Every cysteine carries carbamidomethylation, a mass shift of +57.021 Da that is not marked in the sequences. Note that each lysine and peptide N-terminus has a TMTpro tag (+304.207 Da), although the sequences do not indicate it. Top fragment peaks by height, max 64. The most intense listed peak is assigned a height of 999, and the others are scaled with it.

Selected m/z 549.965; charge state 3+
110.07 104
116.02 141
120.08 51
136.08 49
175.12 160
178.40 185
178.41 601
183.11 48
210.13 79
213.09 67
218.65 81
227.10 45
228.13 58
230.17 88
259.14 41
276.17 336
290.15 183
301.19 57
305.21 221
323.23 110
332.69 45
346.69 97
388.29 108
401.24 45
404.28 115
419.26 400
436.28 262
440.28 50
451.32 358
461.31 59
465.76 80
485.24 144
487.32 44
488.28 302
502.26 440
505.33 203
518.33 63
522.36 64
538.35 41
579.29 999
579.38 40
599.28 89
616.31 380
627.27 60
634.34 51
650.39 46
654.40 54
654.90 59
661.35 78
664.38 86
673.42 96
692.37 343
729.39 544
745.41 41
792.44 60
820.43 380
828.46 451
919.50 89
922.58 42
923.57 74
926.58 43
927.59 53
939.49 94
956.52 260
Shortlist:
1. NCLQVLNPETR - 0.99
PTMs: only the fixed ones | Chemical formula: C63[13C]7H119N19[15N]2O22S | Calculated monoisotopic mass: 1646.8735 Da | Explained intensity: 55% | Bonds covered: 9 of 10 | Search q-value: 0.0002
Identified fragments: {"y1": 175.12, "internal PE": 227.10, "internal QV": 228.13, "y2-NH3": 259.14, "y2": 276.17, "whole tag": 305.21, "b1": 419.26, "y4-NH3": 485.24, "y4": 502.26, "b2": 579.29, "y5-NH3": 599.28, "y5": 616.31, "a3": 664.38, "b3": 692.37, "y6": 729.39, "a4": 792.44, "b4": 820.43, "y7": 828.46, "b5": 919.50, "y8-NH3": 939.49, "y8": 956.52}

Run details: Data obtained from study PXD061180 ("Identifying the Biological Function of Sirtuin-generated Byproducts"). The sample was sourced from Homo sapiens. Sample details: strain: HCT116; material: cell lysate; extract: soluble fraction after 48-58 °C heat gradient; multiplexed treatments: water control, O-acetyl-ADP-ribose, ADP-ribose, nicotinamide, NAD, AMP (1 mM each). Protein cleavage by trypsin. Setup: Orbitrap Fusion Lumos, HCD.